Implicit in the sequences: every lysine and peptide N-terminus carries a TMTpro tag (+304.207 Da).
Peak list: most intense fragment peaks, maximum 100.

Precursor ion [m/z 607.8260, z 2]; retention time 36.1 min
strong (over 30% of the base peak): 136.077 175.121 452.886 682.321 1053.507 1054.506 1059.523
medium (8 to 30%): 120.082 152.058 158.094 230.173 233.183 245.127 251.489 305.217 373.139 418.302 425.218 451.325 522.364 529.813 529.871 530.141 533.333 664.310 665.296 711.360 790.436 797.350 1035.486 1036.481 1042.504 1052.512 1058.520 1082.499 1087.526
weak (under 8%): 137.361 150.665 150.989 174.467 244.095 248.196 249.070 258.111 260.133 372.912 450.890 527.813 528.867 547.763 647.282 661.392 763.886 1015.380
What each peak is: imm Y 136.077, y1-NH3 158.094, y1 175.121, y2-NH3 245.127, cleaved tag 305.217, DQE internal 373.139, b1 418.302, y3 425.218, b2 533.333, b3 661.392, y5-H2O 664.310, y5-NH3 665.296, y5 682.321, b4 790.436, y6 797.350
ID: IDQEYSR
P(correct): 99%
Precursor error: +9.1 ppm | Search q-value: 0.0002 | Protein: Disks large homolog 5 (Dlg5, E9Q9R9) | Position in protein: 1878-1884 | Measured neutral mass: 1213.637 Da | Residues the ladder does not order: Y5-S6

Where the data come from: Source organism: Mus musculus. Sample details: run type: fraction series; material: cerebellum; fraction: 42. Enzymatic digestion was performed using trypsin. Mass spectrometer: Orbitrap Exploris 480. Fragmentation method: HCD.